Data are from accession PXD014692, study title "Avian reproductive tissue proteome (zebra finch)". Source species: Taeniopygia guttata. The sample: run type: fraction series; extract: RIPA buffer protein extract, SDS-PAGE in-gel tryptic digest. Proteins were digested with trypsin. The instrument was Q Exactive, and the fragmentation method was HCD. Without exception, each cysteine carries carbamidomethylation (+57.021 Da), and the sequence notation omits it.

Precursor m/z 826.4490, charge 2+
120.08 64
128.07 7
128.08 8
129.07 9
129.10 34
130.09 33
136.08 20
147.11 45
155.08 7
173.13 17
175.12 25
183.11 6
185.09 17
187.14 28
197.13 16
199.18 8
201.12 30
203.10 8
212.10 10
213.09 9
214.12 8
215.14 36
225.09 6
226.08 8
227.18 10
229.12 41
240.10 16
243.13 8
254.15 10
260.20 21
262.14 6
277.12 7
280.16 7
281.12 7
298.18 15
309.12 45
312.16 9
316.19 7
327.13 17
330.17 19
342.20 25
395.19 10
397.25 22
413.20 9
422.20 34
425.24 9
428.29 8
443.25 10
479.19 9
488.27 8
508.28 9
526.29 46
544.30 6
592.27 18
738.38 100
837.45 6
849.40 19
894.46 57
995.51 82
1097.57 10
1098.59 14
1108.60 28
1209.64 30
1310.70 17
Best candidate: LDITTLTGVPDEHIK (99%)
Modified residues: none | Calculated mass: 1650.8829 Da | Mass error: +0.4 ppm | Explained intensity: 65% | Bond coverage: 12 of 14 | Precursor neutral mass: 1650.883 Da
Fragment annotation: 147.11 = y1, 260.20 = y2, 397.25 = y3, 526.29 = y4, 738.38 = y6, 837.45 = y7, 894.46 = y8, 995.51 = y9, 1108.60 = y10, 1209.64 = y11, 1310.70 = y12, 229.12 = b2, 342.20 = b3, 443.25 = b4, 544.30 = b5, 129.10 = y1-H2O, 130.09 = y1-NH3, 425.24 = b4-H2O, 201.12 = a2, 185.09 = internal PD-CO, 187.14 = internal IT-CO, 197.13 = internal VP, 203.10 = internal TT, 213.09 = internal PD, 215.14 = internal IT, 254.15 = internal GVP, 298.18 = internal ITT-H2O, 312.16 = internal VPD, 316.19 = internal ITT, 330.17 = internal DIT, 479.19 = internal PDEH, 592.27 = internal PDEHI